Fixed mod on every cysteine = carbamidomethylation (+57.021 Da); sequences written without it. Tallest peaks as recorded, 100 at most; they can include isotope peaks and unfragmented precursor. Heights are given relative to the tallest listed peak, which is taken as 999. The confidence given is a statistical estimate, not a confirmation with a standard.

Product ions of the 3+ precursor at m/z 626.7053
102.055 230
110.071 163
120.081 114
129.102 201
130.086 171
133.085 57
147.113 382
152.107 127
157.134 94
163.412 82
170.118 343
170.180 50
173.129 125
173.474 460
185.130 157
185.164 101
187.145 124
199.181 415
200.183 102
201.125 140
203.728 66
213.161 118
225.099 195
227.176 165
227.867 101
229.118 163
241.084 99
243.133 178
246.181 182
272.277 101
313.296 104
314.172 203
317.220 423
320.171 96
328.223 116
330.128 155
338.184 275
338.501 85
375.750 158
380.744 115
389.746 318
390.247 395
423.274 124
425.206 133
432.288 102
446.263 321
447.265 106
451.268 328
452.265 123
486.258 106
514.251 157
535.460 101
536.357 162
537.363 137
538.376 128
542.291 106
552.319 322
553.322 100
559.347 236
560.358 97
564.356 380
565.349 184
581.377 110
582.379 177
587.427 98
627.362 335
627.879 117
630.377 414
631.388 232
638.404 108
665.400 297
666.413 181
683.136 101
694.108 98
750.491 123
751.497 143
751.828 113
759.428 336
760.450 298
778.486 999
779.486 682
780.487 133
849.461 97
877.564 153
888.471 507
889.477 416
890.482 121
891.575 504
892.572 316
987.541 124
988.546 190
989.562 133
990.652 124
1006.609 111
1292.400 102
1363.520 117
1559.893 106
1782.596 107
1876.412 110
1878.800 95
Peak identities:
  147.11 y1
  246.18 y2
  317.22 y3
  446.26 y4
  559.35 y5
  630.38 y6
  759.43 y7
  888.47 y8
  987.54 y9
  227.18 b2
  451.27 b4
  564.36 b5
  778.49 b6
  389.75 b6²⁺
  891.58 b7
  990.65 b8
  129.10 y1-H2O
  130.09 y1-NH3
  380.74 b6-H2O²⁺
  199.18 a2
  423.27 a4
  536.36 a5
  750.49 a6
  314.17 internal EAL
  320.17 internal LSH-H2O
  330.13 internal EEA
  338.18 internal LSH
  552.32 internal SHLK(hib)
  102.06 imm(E)
  110.07 imm(H)
  200.18 a2 isotope
  447.27 y4 isotope
  553.32 internal SHLK(hib) isotope
  779.49 b6 isotope
  780.49 b6 2nd isotope
  889.48 y8 isotope
  890.48 y8 2nd isotope
  892.57 b7 isotope
Peptide matches: {"LLSHLK(hib)IVEEALEAVK": "90%"}
Elemental formula: C86H148N20O26
Calculated mass: 1877.0874 Da
Share of listed intensity explained: 54%
Neutral mass: 1877.094 Da

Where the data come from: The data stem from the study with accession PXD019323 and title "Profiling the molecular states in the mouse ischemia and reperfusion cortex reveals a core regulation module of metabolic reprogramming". Species of origin: Mus musculus. Proteins were cut into peptides with trypsin. MS/MS on Q Exactive Plus, fragmentation by HCD.